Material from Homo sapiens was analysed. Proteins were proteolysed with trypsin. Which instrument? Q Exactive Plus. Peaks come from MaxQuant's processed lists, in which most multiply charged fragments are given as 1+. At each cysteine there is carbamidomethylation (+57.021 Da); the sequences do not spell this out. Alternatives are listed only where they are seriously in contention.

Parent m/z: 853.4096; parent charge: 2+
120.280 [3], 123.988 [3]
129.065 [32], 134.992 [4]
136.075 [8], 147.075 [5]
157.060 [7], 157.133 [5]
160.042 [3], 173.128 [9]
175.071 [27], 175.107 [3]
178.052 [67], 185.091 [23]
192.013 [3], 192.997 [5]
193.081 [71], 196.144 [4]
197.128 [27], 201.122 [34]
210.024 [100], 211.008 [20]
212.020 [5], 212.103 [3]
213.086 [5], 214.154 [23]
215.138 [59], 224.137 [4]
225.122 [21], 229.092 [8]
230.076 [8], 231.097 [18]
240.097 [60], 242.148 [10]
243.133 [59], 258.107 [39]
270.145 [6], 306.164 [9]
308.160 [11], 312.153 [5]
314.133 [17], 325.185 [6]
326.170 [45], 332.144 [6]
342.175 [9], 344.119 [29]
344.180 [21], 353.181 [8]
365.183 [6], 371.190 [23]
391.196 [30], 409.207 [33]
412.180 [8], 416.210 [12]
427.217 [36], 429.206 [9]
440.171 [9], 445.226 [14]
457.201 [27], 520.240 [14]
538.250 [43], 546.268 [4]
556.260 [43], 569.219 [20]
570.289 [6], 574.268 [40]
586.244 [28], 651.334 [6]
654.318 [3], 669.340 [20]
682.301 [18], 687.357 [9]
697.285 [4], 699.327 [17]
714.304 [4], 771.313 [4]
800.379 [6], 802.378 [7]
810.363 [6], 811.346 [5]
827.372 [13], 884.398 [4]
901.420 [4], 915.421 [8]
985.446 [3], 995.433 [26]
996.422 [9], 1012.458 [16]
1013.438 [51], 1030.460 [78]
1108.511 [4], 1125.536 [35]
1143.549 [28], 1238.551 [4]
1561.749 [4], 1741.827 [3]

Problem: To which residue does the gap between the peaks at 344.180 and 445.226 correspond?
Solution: The residue mass of threonine (T) is 101.048, which matches the gap of 101.046.

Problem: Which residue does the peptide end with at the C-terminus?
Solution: S, serine.

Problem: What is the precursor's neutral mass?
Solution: The m/z less the proton mass (1.00728), all multiplied by 2, is 1704.805 Da.

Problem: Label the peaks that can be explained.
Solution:
m/z 193.081: y2 +SS
m/z 306.164: y3 +I
m/z 243.133: b2 +EL
m/z 344.180: b3 +T
m/z 445.226: b4 +T
m/z 574.268: b5 +E
m/z 687.357: b6 +I
m/z 802.378: b7 +D
m/z 1030.460: b9 +NN
m/z 1143.549: b10 +I
m/z 175.071: y2-H2O
m/z 416.210: y4-H2O
m/z 225.122: b2-H2O
m/z 326.170: b3-H2O
m/z 427.217: b4-H2O
m/z 556.260: b5-H2O
m/z 669.340: b6-H2O
m/z 1012.458: b9-H2O
m/z 1013.438: b9-NH3
m/z 1125.536: b10-H2O
m/z 215.138: a2
m/z 314.133: int. TTE-H2O
m/z 332.144: int. TTE
m/z 342.175: int. NNI
m/z 344.119: int. DNN
m/z 353.181: int. IEQ-H2O
m/z 371.190: int. IEQ
m/z 457.201: int. IDNN

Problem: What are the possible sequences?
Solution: ELTTEIDNNIEQISS
Certainty: 0.99

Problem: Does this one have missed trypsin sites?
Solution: No.

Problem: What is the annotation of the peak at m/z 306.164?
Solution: That's y3 at m/z 306.164, in other words the last 3 residues (ISS), charge 1+.

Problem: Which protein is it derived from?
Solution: Keratin, type I cytoskeletal 10 (KRT10, P13645), residues 346 to 360.

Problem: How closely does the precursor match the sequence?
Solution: Against the calculated m/z of 853.4100, the error is -0.4 ppm.